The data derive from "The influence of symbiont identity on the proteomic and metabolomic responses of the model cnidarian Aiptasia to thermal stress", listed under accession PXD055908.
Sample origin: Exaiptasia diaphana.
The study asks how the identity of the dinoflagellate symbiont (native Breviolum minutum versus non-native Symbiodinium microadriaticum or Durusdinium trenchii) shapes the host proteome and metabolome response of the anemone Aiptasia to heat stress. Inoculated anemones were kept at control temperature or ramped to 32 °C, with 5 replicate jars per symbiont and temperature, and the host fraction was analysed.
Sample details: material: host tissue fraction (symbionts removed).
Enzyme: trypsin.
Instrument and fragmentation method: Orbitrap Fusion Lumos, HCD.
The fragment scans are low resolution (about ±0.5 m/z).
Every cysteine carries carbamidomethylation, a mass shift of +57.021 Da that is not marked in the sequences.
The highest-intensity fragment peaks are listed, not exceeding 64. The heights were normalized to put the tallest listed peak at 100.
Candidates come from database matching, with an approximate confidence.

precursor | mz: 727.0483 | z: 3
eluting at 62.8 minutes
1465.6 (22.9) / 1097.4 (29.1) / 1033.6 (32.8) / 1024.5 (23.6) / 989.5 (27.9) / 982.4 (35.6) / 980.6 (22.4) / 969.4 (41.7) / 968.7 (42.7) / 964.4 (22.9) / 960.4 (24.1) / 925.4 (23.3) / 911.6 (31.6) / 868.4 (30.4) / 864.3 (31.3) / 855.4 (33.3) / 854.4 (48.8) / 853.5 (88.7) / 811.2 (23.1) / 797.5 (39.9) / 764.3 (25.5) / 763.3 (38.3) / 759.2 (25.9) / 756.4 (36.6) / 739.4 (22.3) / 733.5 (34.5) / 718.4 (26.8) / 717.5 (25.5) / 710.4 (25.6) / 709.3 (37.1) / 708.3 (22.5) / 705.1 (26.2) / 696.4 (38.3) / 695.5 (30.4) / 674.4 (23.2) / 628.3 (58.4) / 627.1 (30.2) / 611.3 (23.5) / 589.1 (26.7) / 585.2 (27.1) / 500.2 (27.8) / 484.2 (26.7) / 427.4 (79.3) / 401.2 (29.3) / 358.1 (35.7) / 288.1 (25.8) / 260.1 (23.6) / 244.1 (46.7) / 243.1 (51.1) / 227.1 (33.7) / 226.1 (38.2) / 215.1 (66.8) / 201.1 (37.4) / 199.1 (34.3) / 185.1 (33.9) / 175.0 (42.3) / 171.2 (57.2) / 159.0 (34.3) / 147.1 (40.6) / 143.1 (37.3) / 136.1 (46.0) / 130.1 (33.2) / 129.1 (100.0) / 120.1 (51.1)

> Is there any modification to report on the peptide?
None.

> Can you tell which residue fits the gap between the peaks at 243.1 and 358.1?
For a gap of 115.0, the match is aspartate (D), with residue mass 115.0.

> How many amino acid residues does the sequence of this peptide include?
Peptide length = 19 residues.

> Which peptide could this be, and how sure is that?
#1 LEDLDKPGVDDEPQQVLLR [99%]

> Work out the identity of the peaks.
y1 at 175.0; y3++ at 201.1; a2 at 215.1; b2 at 243.1; y2 at 288.1; b3 at 358.1; y3 at 401.2; y7++ at 427.4; b9++ at 484.2; y4 at 500.2; y5-NH3 at 611.3; y5 at 628.3; y13++ at 733.5; y6-NH3 at 739.4; y6 at 756.4; y14++ at 797.5; y7 at 853.5; y7 13C at 854.4; b8 at 868.4; y16++ at 911.6; y17-NH3++ or y17-H2O++ at 960.4; y8-H2O at 964.4; y17++ at 968.7; y8 at 982.4; y18-H2O++ at 1024.5; y18++ at 1033.6; y9 at 1097.4; y13 at 1465.6

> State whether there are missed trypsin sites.
No.